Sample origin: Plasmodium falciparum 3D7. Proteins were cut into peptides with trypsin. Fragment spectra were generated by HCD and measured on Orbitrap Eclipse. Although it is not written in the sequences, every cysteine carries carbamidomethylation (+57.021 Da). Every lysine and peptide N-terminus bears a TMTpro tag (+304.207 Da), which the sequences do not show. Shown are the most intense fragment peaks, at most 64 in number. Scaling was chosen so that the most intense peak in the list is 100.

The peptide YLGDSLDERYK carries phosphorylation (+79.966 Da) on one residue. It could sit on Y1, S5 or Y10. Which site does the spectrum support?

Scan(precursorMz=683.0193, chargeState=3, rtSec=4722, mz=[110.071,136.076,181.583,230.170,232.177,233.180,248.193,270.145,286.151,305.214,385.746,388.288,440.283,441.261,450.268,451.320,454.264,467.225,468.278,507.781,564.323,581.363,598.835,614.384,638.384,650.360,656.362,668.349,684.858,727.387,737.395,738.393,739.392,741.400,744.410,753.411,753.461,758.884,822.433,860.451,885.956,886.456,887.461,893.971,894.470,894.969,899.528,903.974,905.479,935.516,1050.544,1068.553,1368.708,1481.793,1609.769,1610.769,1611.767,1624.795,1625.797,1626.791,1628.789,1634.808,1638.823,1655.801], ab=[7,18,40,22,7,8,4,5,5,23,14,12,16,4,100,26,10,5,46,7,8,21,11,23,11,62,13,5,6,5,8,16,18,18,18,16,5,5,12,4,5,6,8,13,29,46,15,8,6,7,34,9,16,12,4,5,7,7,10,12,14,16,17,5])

The modified residue is S5: YLGDS[Phospho]LDERYK. The ions b1 at 468.278, b2 at 581.363 and b4 at 753.411 fit S5 and not Y1. It is S5, and not Y10, that fits y4 2+ at 450.268, y2 at 614.384 and y4 at 899.528.

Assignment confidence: near certain, 99%
Ion assignments: 450.27 y4 2+, 650.36 precursor-H3PO4 3+, 468.28 b1, 1050.54 b7-H3PO4, 451.32 y1, 305.21 tag ion, 614.38 y2, 581.36 b2, 741.40 y10-H3PO4 2+, 136.08 imm. Y, 440.28 a1, 1368.71 y9-H3PO4, 753.41 b4, 899.53 y4, 385.75 y3 2+, 1481.79 y10-H3PO4, 822.43 b5-H3PO4, 598.84 y7-H3PO4 2+, 638.38 b3, 564.32 y6 2+, 935.52 b6-H3PO4, 507.78 y5 2+, 684.86 y9-H3PO4 2+, 753.46 y3-NH3, 668.35 b9-H3PO4 2+, 286.15 int ER, 441.26 y4-H2O 2+